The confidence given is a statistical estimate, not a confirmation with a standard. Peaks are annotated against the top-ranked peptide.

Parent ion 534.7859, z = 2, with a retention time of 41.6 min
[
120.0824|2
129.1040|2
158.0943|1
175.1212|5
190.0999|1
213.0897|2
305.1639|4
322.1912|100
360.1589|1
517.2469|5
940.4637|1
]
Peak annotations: 120.0824 (immonium F), 158.0943 (y1-NH3), 175.1212 (y1), 305.1639 (y2-NH3), 322.1912 (y2), 940.4637 (y7)
Peptide call: KNEDFIFR
Reliability: good
Elemental formula: C49H73N13O14 | Precursor error: +16.1 ppm | Matched intensity: 91% | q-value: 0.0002 | Order taken from the database: N2-I6

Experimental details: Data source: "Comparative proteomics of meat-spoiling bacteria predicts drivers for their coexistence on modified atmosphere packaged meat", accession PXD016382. Sample details: material: bacterial cells; medium: meat simulation medium; time: exponential growth phase. The digest was prepared with trypsin. The fragmentation method was HCD, and the measurements were made on Q Exactive HF-X.